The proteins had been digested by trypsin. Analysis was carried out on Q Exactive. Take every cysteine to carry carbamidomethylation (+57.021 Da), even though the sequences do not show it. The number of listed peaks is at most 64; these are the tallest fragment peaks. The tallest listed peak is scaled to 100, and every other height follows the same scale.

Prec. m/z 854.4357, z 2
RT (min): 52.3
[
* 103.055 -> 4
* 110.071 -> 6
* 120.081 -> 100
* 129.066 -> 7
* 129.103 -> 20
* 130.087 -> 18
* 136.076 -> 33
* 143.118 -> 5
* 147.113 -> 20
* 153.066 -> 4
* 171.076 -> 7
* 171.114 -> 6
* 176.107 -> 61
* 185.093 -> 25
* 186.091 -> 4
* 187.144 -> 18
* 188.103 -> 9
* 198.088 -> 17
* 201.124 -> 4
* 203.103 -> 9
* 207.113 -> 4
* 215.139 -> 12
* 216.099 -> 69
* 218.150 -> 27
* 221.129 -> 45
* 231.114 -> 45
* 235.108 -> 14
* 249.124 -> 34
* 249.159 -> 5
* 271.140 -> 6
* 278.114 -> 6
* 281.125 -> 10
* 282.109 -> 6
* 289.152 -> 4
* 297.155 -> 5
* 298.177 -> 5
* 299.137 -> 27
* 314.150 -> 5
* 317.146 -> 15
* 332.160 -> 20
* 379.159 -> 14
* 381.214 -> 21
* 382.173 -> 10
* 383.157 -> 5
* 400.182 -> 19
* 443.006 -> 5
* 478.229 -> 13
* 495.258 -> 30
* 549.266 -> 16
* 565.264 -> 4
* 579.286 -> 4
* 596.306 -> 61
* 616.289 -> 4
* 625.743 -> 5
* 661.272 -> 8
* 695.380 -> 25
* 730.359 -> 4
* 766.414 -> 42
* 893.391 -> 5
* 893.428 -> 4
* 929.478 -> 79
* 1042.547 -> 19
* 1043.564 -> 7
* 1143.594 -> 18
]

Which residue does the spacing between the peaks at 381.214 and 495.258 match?
The separation is 114.044, consistent with asparagine (N) at residue mass 114.043.

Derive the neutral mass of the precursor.
1706.857 Da, found by subtracting 1.00728 from the m/z and multiplying the difference by 2.

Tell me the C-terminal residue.
The residue is lysine (K).

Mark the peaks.
147.11	y1 +K
218.15	y2 +A
381.21	y3 +Y
495.26	y4 +N
596.31	y5 +T
695.38	y6 +V
766.41	y7 +A
929.48	y8 +Y
249.12	b2 +FT
565.26	b5 +TNT
129.10	y1-H2O
130.09	y1-NH3
201.12	y2-NH3
478.23	y4-NH3
231.11	b2-H2O
332.16	b3-H2O
221.13	a2
143.12	int AV-CO
171.11	int AV
185.09	int TT-H2O
187.14	int TI-CO
188.10	int TN-CO
198.09	int TN-H2O
203.10	int TT
207.11	int YA-CO
215.14	int TI
216.10	int TN
235.11	int YA
278.11	int NY
299.14	int TTN-H2O
317.15	int TTN
379.16	int TNY
120.08	immonium F
136.08	immonium Y

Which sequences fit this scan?
FTTNTTIYAVTNYAK
Confidence: high
Other possibilities: n/a

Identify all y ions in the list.
y1, y2, y3, y4, y5, y6, y7 and y8.